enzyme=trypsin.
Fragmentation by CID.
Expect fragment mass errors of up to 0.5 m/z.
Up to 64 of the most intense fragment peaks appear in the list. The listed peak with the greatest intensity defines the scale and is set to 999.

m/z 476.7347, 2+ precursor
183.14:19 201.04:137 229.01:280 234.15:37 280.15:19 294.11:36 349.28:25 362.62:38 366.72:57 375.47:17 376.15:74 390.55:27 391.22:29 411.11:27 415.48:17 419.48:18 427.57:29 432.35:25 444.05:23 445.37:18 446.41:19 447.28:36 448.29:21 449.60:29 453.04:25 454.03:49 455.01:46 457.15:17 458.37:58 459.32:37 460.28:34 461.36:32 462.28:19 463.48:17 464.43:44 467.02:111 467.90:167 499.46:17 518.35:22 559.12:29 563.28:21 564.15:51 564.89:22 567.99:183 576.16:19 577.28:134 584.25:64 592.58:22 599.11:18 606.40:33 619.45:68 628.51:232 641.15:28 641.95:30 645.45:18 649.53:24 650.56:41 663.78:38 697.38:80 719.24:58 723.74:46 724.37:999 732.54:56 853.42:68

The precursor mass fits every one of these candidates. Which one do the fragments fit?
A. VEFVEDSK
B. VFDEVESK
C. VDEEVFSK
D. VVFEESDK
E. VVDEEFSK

Choose A, VEFVEDSK. Series b and y, matched ions: 10 for A, 6 for B, 4 for C, 3 for D and 4 for E.

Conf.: very strong
Fragment annotation: 201.04 is a2 | 229.01 is b2 | 234.15 is y2 | 349.28 is y3 | 362.62 is y6(2+) | 376.15 is b3 | 447.28 is a4 | 467.90 is p-H2O(2+) | 577.28 is y5 | 719.24 is b6 | 724.37 is y6 | 853.42 is y7